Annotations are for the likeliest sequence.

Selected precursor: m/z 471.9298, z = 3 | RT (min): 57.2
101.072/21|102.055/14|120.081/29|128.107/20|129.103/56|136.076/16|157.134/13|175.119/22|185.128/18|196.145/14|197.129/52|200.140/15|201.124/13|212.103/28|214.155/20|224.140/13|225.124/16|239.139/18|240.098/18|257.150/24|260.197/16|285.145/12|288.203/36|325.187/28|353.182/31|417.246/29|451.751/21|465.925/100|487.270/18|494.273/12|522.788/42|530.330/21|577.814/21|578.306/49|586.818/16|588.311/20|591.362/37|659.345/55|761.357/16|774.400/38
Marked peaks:
m/z 101.072: a1
m/z 102.055: E immonium
m/z 175.119: y1
m/z 200.140: AK internal
m/z 214.155: a2
m/z 224.140: b2-H2O
m/z 225.124: b2-NH3
m/z 288.203: y2
m/z 353.182: b3-NH3
m/z 417.246: y3
m/z 451.751: y7++
m/z 465.925: precursor-H2O+++
m/z 487.270: y8++
m/z 494.273: b5-H2O
m/z 522.788: y9++
m/z 530.330: y4
m/z 577.814: y10-H2O++
m/z 578.306: y10-NH3++
m/z 586.818: y10++
m/z 774.400: y6
Shortlist:
1) QLQAAKDELELR [firm, 99%]
Mods: none | Chemical formula: C60H104N18O21 | Error: +3.7 ppm | Matched intensity: 52% | Bonds covered: 9 of 11 | Precursor neutral mass: 1412.768 Da | Residues whose order the peaks leave open: Q1-L2, D7-E8

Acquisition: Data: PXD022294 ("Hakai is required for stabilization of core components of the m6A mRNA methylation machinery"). Sample: Drosophila melanogaster. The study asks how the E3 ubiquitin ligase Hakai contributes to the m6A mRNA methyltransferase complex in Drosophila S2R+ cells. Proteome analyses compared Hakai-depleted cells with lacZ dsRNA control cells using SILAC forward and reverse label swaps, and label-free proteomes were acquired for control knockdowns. Sample details: strain: S2R+; material: cells; silac mix: Hakai knockdown (heavy) vs lacZ control knockdown (light), forward. Proteins were proteolysed with trypsin. Acquisition: HCD on Q Exactive Plus.